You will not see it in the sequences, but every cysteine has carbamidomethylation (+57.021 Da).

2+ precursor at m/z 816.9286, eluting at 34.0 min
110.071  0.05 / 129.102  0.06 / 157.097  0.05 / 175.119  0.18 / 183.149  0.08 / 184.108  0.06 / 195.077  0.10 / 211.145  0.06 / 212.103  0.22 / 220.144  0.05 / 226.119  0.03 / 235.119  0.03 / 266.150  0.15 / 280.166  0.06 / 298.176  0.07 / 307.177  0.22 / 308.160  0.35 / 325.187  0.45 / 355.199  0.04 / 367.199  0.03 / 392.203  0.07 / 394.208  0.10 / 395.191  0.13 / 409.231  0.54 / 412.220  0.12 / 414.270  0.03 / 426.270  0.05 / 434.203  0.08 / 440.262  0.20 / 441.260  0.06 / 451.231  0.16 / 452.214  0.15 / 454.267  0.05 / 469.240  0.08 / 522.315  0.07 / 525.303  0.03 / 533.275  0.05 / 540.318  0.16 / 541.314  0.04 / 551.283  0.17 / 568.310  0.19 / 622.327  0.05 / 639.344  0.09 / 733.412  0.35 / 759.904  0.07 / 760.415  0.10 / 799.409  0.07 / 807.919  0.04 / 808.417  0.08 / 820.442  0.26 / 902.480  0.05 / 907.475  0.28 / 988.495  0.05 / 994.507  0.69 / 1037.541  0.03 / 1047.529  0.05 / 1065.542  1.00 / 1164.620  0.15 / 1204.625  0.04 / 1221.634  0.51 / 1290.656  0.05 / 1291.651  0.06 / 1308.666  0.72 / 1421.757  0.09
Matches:
#1 NPLSGVASSSPNLPHR (0.99)
Mods: none
Precursor mass error: +2.9 ppm
Cleavages seen: 13 of 15
Observed mass: 1631.843 Da
Peak identities: y1 175.12, y3 409.23, y4 522.32, y6 733.41, y7 820.44, y8 907.48, y9 994.51, y10 1065.54, y10++ 533.28, y11 1164.62, y12 1221.63, y13 1308.67, y14 1421.76, y15++ 759.90, b2 212.10, b3 325.19, b4 412.22, b5 469.24, b6 568.31, b7 639.34, y3-NH3 392.20, y10-H2O 1047.53, y13-H2O 1290.66, b2-NH3 195.08, b3-H2O 307.18, b3-NH3 308.16, b4-H2O 394.21, b4-NH3 395.19, b5-H2O 451.23, b5-NH3 452.21, b6-NH3 551.28, a2 184.11, a6 540.32, p-H2O++ 807.92, p-NH3++ 808.42, internal-GV-CO 129.10, internal-GV 157.10, internal-PL-CO 183.15, internal-PL 211.15, internal-PH 235.12, internal-PLS-H2O 280.17, internal-PLS 298.18, internal-PLSG 355.20, internal-PLSGV 454.27, internal-PLSGVA 525.30, imm. H 110.07, y13-H2O 13C 1291.65

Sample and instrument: The analysed material came from Homo sapiens. Fragmentation = HCD.